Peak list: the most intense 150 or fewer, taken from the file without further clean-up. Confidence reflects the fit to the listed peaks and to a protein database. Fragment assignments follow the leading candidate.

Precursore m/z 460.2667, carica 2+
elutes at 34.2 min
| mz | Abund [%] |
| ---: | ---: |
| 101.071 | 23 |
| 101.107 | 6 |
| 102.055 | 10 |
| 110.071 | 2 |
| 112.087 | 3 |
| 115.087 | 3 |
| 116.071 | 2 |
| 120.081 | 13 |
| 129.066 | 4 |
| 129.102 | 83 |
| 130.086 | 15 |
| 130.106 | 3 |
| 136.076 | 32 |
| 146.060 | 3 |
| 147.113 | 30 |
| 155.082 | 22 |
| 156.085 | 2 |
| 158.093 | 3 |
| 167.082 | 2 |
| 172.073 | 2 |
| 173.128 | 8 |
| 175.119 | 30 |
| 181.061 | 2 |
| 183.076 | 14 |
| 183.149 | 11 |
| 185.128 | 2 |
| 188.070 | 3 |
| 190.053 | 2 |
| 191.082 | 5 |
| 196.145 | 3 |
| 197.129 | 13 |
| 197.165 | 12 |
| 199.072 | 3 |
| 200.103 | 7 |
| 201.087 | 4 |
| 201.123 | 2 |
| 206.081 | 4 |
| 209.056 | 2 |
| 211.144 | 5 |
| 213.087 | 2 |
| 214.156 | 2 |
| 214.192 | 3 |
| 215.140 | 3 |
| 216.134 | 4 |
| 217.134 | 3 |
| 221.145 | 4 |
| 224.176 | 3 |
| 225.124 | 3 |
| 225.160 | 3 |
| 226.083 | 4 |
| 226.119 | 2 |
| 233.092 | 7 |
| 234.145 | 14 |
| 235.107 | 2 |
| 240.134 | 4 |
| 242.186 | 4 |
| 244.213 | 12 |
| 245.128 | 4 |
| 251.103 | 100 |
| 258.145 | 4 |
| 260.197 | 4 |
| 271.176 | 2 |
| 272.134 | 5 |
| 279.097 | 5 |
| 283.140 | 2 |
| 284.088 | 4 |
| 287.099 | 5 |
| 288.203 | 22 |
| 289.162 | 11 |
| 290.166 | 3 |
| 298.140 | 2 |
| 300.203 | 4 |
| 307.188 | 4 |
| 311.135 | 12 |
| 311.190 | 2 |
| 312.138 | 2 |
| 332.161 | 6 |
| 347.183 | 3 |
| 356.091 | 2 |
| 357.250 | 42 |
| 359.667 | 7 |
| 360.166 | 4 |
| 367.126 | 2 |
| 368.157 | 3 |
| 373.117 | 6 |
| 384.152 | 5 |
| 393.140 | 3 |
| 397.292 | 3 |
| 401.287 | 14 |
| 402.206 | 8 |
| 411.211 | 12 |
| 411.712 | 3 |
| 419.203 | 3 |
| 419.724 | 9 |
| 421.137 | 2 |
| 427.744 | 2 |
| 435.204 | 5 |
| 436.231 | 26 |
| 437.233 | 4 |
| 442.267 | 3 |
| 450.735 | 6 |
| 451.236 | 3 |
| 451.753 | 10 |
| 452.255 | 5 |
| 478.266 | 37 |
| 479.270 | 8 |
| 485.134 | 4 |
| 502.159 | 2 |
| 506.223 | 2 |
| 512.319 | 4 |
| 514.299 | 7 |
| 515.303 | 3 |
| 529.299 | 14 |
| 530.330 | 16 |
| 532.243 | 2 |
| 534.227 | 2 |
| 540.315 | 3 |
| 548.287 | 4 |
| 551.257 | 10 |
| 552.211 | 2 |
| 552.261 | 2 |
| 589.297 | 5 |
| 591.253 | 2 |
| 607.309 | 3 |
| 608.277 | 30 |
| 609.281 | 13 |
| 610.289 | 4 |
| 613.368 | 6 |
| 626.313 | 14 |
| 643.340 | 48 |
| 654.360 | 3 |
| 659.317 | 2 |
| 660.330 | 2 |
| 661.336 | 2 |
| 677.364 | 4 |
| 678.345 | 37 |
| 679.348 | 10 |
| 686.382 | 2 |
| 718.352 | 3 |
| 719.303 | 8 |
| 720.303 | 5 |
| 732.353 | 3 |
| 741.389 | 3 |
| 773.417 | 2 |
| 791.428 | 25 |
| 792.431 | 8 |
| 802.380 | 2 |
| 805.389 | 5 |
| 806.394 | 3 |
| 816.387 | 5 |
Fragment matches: 147.11 is y1 +K; 234.15 is y2 +S; 478.27 is y4 +PF; 607.31 is y5 +E; 678.35 is y6 +A; 791.43 is y7 +I; 242.19 is b2 +KI; 442.27 is b4 +AE; 686.38 is b6 +PF; 773.42 is b7 +S; 129.10 is y1-H2O; 130.09 is y1-NH3; 216.13 is y2-H2O; 589.30 is y5-H2O; 660.33 is y6-H2O; 224.18 is b2-H2O; 225.16 is b2-NH3; 101.11 is a1; 214.19 is a2; 451.75 is p-NH3++; 102.06 is E immonium; 120.08 is F immonium; 130.11 is y1-H2O 13C; 452.26 is p-NH3++ 13C; 479.27 is y4 13C; 679.35 is y6 13C; 792.43 is y7 13C
Possible identities:
* KIAEPFSK, probability 99%
Formula: C43H70N10O12 | Error: +1.5 ppm | Intensity explained: 28% | Stretches of unproven order: P5-F6
Likely interfering peptide: LSGM(ox)PELR (2+), giving 175.12 is y1; 201.12 is b2; 258.15 is b3; 288.20 is y2; 514.30 is y4; 661.34 is y5; 718.35 is y6; 805.39 is y7

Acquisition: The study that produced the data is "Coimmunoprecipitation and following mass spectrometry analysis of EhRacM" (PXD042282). The sample originates from Entamoeba histolytica HM-1:IMSS. Sample conditions: strain: HM-1:IMSS; material: trophozoites; genotype: empty vector (pEhEx-HA mock); treatment: DSP crosslinking; medium: BIS medium; extract: anti-HA co-immunoprecipitation eluate. Cleavage enzyme: trypsin. The data come from Orbitrap Fusion Lumos.